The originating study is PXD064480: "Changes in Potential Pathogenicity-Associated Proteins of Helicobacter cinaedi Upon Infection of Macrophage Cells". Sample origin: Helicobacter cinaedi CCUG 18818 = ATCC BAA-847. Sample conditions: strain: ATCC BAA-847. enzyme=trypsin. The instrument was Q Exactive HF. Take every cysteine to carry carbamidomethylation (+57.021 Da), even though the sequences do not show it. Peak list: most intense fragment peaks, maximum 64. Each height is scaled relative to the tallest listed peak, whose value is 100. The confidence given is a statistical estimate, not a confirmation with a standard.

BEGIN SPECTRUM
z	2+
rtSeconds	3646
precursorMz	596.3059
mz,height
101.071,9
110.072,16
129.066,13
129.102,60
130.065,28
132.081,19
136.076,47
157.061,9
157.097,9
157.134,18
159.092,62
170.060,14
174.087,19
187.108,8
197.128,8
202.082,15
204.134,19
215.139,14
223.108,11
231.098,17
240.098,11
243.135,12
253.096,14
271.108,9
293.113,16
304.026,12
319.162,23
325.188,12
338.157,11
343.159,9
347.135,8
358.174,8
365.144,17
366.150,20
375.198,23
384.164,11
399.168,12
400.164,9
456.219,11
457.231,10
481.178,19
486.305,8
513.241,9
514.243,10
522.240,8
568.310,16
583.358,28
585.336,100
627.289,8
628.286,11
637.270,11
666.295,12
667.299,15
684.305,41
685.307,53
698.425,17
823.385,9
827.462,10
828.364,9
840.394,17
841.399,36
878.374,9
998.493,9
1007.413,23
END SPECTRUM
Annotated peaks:
375.198 → y3 +NNK
585.336 → y5 +PL
698.425 → y6 +I
827.462 → y7 +E
202.082 → b2 +NS
365.144 → b3 +Y
129.102 → y1-18
358.174 → y3-17
568.310 → y5-17
347.135 → b3-18
174.087 → a2
325.188 → int. PLN
136.076 → immonium Y
Leading candidate: NSYEIPLNNK
Conf.: 99%
Mods: none
Precursor mass error: +3.4 ppm
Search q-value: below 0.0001
From protein: Uncharacterized protein (HCBAA847_0965, A0AAI8QGZ6)
Location: 313-322
Taxon: Helicobacter cinaedi
Precursor neutral mass: 1190.597 Da
Order not shown by the fragments: N1-S2, P6-L7, N8-K10